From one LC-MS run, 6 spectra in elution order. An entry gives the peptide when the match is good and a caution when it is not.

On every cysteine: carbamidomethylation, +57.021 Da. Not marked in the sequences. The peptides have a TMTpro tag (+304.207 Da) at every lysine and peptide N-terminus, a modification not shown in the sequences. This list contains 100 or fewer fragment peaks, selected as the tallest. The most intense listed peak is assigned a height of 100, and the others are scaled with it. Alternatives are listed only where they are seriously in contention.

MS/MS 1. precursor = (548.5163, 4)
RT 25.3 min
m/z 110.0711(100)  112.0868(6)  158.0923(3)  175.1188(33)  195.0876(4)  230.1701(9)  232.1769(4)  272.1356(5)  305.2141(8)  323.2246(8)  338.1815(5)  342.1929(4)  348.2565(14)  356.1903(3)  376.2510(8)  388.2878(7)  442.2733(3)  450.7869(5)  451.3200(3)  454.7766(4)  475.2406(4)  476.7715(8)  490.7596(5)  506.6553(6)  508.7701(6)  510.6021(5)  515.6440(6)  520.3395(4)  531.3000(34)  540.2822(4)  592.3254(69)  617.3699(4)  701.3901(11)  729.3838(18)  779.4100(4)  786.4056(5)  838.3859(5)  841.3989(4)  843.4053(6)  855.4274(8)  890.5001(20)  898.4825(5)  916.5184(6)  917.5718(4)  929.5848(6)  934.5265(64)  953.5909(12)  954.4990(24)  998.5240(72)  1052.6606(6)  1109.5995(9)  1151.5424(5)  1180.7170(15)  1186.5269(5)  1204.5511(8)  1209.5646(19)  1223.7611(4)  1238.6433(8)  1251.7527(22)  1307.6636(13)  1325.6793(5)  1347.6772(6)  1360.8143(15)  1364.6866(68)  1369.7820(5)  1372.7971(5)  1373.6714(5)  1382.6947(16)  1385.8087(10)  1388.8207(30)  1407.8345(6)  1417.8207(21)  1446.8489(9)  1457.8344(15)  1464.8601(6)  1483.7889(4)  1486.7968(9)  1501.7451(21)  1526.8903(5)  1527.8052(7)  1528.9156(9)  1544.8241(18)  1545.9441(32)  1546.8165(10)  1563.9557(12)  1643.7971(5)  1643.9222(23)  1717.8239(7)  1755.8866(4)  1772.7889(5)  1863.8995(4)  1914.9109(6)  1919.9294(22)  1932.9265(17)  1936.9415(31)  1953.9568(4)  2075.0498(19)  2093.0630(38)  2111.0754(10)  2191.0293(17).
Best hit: ATDHGS[Phospho]ESDKHYR - secure, 99%
Calculated mass: 2190.0352 Da
Precursor neutral mass: 2190.036 Da
Assignments: 110.0711 -> H immonium, 112.0868 -> R-NH3 immonium, 158.0923 -> y1-NH3, 175.1188 -> y1, 305.2141 -> intact tag, 338.1815 -> y2, 348.2565 -> a1, 356.1903 -> b4-H2O 2+, 376.2510 -> b1, 475.2406 -> y3, 592.3254 -> b3, 701.3901 -> a4, 729.3838 -> b4, 786.4056 -> b5, 855.4274 -> b6-H3PO4, 1109.5995 -> y6, 1186.5269 -> b9-H3PO4, 1238.6433 -> y7, 1307.6636 -> y8-H3PO4, 1364.6866 -> y9-H3PO4, 1501.7451 -> y10-H3PO4, 1717.8239 -> y12-H3PO4, 1755.8866 -> b11-H3PO4, 2191.0293 -> parent

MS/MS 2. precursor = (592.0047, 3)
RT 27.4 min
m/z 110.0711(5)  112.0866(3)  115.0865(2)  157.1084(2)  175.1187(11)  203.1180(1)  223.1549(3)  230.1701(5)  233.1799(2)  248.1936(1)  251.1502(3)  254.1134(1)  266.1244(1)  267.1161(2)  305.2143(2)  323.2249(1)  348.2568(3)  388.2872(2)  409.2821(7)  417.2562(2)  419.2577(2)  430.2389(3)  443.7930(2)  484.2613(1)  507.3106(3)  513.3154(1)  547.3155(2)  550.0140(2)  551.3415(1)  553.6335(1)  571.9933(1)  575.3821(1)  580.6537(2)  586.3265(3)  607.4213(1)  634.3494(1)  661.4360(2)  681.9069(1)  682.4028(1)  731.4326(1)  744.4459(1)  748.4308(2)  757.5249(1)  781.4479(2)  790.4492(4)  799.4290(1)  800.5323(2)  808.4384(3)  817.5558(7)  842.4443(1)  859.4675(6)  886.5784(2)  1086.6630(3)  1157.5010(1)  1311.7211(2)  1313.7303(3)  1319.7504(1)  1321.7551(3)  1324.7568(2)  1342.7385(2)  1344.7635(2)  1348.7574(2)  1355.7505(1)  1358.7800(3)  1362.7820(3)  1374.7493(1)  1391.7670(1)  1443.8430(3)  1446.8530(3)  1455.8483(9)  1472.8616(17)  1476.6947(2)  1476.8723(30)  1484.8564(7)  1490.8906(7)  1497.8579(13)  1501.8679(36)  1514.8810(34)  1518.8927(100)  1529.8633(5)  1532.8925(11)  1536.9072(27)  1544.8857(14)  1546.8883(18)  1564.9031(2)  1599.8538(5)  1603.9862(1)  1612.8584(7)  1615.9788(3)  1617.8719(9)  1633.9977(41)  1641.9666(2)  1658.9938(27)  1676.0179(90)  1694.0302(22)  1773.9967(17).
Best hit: NQSRS[Phospho]PIKR - probable, 90%
Calculated mass: 1772.9908 Da
Precursor neutral mass: 1772.992 Da
Assignments: 112.0866 -> R-NH3 immonium, 157.1084 -> y1-H2O, 175.1187 -> y1, 305.2143 -> intact tag, 409.2821 -> y4 2+, 419.2577 -> b1, 430.2389 -> b5-H3PO4 2+, 443.7930 -> y5-H3PO4 2+, 547.3155 -> b2, 586.3265 -> parent-NH3 3+, 607.4213 -> y2, 634.3494 -> b3, 790.4492 -> b4, 800.5323 -> y4-NH3, 817.5558 -> y4, 859.4675 -> b5-H3PO4, 886.5784 -> y5-H3PO4, 1355.7505 -> y8, 1773.9967 -> parent

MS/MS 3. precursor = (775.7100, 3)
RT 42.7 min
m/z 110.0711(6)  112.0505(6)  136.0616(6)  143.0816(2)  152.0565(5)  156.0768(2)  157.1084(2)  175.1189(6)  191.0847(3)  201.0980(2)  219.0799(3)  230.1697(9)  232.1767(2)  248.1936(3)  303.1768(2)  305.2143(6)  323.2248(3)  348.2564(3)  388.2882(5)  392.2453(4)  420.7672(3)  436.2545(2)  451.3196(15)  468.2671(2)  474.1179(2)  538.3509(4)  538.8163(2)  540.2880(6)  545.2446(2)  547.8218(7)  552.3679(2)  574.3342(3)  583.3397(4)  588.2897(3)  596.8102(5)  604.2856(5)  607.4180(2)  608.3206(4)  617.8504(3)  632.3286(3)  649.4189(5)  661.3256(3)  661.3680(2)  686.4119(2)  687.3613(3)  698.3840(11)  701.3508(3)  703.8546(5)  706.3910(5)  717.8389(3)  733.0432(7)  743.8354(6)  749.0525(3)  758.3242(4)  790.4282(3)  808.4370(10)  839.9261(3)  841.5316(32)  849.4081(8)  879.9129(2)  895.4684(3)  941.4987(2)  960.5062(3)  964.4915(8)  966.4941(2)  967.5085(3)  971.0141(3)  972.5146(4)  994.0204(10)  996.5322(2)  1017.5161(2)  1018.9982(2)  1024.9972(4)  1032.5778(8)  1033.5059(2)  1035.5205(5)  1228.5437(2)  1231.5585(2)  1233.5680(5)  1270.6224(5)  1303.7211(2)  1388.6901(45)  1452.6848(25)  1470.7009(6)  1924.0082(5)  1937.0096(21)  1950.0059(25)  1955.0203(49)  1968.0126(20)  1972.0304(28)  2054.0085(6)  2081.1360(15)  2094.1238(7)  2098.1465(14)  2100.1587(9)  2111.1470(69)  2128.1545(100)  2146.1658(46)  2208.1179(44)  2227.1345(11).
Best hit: SSESLSS[Phospho]APSS[Phospho]PHRK - favoured, 75%; SSESLSS[Phospho]APS[Phospho]SPHRK - outside chance, 15%
The fragments leave the site open.
Precursor neutral mass: 2324.108 Da
Assignments (best match): 110.0711 -> H immonium, 305.2143 -> intact tag, 392.2453 -> b1, 451.3196 -> y1, 547.8218 -> y7-H3PO4 2+, 583.3397 -> y8-H3PO4 2+, 596.8102 -> y7 2+, 607.4180 -> y2, 608.3206 -> b3, 632.3286 -> y8 2+, 790.4282 -> b5-H2O, 808.4370 -> b5, 841.5316 -> y4, 895.4684 -> b6, 964.4915 -> b7-H3PO4, 1035.5205 -> b8-H3PO4

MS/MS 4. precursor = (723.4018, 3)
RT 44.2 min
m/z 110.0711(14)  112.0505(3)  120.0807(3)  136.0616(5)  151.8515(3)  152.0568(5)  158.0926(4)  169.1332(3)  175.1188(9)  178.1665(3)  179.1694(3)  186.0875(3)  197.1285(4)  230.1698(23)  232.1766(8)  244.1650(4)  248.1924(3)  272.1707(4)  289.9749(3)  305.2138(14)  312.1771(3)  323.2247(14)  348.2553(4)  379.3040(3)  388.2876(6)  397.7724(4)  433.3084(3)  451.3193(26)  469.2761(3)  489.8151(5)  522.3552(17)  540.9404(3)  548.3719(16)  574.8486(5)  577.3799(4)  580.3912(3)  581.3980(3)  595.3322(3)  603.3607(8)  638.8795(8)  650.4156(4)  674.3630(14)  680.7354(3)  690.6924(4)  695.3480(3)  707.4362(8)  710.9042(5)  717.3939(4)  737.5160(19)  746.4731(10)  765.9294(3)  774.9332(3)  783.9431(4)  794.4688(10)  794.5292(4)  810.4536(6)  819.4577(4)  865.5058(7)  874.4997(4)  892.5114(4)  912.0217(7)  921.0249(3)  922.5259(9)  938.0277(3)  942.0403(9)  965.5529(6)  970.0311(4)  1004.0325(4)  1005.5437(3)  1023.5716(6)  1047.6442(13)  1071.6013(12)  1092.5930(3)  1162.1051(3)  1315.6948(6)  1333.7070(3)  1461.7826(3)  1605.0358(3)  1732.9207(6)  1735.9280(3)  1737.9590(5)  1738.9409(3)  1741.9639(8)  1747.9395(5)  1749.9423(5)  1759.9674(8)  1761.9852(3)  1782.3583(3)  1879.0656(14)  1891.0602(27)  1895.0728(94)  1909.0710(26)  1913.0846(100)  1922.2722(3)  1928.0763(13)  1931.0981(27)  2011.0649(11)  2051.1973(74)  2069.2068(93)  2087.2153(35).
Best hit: KGPSS[Phospho]TGASGQAK - probable, 95%
Calculated mass: 2167.1820 Da
Precursor neutral mass: 2167.184 Da
Assignments: 305.2138 -> intact tag, 397.7724 -> b2 2+, 433.3084 -> y1-H2O, 451.3193 -> y1, 489.8151 -> b4 2+, 522.3552 -> y2, 574.8486 -> b6-H3PO4 2+, 603.3607 -> b7-H3PO4 2+, 638.8795 -> b8-H3PO4 2+, 650.4156 -> y3, 707.4362 -> y4, 710.9042 -> b10-H3PO4 2+, 717.3939 -> parent-H2O 3+, 737.5160 -> b1, 774.9332 -> b11-H3PO4 2+, 794.4688 -> y5, 810.4536 -> b12-H3PO4 2+, 865.5058 -> y6, 922.5259 -> y7, 1023.5716 -> y8, 1047.6442 -> b5-H3PO4, 1092.5930 -> y9-H3PO4, 1333.7070 -> y12-H3PO4

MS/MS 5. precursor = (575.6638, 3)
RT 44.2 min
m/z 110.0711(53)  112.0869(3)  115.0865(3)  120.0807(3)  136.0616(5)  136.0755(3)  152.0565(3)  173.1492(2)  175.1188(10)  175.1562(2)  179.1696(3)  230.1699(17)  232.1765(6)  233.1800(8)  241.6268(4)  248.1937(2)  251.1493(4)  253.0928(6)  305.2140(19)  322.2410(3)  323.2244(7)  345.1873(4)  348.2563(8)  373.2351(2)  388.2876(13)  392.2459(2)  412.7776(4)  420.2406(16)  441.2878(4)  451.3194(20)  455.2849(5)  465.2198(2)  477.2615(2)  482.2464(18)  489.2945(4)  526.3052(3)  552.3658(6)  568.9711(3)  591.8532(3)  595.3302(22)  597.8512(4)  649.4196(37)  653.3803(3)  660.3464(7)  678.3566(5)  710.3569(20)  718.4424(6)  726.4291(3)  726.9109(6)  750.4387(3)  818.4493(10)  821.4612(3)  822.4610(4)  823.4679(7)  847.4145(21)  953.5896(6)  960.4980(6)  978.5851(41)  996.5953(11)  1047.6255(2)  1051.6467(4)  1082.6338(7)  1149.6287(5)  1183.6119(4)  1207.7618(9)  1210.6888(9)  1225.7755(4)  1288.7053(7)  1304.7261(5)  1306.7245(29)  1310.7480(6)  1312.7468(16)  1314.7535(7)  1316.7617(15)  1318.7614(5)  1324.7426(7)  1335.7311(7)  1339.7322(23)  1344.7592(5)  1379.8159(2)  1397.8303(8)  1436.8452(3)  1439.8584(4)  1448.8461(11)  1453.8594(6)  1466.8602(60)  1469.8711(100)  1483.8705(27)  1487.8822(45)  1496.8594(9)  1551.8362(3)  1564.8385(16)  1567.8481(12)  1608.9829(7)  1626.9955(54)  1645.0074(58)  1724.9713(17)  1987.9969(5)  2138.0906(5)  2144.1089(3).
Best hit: DGKS[Phospho]PTK - probable, 90%
Calculated mass: 1723.9691 Da
Precursor neutral mass: 1723.970 Da
Assignments: 305.2140 -> intact tag, 392.2459 -> a1, 420.2406 -> b1, 451.3194 -> y1, 455.2849 -> b3 2+, 477.2615 -> b2, 552.3658 -> y2, 649.4196 -> y3, 718.4424 -> y4-H3PO4, 978.5851 -> b4-H3PO4, 1207.7618 -> y6-H3PO4, 1288.7053 -> y6-NH3, 1724.9713 -> parent

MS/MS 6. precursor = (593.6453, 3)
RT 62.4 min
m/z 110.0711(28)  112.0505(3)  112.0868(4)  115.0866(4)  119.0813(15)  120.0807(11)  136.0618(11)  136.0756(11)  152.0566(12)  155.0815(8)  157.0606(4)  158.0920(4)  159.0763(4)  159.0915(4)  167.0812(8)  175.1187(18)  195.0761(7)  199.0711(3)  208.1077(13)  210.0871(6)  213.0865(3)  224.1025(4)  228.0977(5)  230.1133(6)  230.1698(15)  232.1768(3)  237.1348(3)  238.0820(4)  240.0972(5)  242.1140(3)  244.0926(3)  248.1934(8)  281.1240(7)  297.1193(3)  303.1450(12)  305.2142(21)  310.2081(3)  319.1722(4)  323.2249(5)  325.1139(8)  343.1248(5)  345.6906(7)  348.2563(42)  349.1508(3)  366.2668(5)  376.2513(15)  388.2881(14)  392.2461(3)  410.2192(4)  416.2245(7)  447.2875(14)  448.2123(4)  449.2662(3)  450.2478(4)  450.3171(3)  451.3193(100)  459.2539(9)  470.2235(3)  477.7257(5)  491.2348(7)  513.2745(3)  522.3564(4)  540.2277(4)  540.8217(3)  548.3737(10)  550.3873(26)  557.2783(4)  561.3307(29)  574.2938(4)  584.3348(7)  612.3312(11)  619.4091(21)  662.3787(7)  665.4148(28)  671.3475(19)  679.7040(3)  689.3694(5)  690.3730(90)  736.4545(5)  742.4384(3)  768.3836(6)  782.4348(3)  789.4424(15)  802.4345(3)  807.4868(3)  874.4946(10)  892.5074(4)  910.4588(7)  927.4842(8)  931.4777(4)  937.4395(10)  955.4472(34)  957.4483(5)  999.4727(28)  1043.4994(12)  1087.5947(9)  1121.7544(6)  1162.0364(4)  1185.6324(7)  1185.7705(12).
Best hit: AANEVSS[Phospho]ADVK - uncertain, 50%; AANEVS[Phospho]SADVK - uncertain, 50%
The fragments leave the site open.
Precursor neutral mass: 1777.914 Da
Assignments (best match): 305.2142 -> intact tag, 348.2563 -> a1, 376.2513 -> b1, 447.2875 -> b2, 451.3193 -> y1, 550.3873 -> y2, 561.3307 -> b3, 662.3787 -> a4, 665.4148 -> y3, 690.3730 -> b4, 736.4545 -> y4, 789.4424 -> b5, 892.5074 -> y6-H3PO4

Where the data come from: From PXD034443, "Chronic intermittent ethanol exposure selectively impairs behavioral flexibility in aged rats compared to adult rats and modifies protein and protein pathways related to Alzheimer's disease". Material from Rattus norvegicus was analysed. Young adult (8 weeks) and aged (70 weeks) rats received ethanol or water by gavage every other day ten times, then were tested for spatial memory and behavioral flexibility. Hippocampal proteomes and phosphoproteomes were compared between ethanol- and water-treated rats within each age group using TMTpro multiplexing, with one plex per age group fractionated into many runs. Conditions of this sample: material: hippocampus; time: aged (70 weeks old at start); extract: phosphopeptide enrichment; tmt mix: ethanol gavage and water gavage rats; fraction: 4. The protease used was trypsin. Instrument used: Q Exactive HF.